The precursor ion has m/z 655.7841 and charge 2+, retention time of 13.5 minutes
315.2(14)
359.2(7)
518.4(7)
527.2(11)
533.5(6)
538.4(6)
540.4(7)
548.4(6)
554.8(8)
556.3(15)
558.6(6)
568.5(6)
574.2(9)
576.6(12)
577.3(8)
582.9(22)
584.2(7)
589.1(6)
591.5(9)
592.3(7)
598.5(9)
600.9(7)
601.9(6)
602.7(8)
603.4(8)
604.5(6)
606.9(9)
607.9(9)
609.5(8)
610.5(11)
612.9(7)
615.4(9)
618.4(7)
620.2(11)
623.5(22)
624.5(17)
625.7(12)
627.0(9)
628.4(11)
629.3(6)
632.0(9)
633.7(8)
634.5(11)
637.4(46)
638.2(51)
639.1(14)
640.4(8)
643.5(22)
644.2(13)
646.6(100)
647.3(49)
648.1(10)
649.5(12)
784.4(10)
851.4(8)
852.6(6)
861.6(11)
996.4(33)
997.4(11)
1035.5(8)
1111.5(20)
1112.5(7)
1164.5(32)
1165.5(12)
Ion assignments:
598.5,y5
784.4,y7
996.4,y9
1111.5,y10
556.3,y10(2+)
620.2,y11(2+)
315.2,b3
527.2,b5
1164.5,b11
582.9,b11(2+)
638.2,b6-H2O or y6-NH3
646.6,parent-H2O(2+)
997.4,y9 13C
1112.5,y10 13C
1165.5,b11 13C
Call: AQDPDEGHNSIQ (confidence 99%)
Bonds covered: 6 of 11
Observed mass: 1309.554 Da
Stretches of unproven order: P4-D5, E6-G7, H8-I11

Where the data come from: The sample: run type: standard; material: synthetic tryptic peptide pool. The fragmentation method was CID, and the measurements were made on Orbitrap Fusion ETD. Fragment tolerance: 0.5 m/z. Source: synthetic peptides.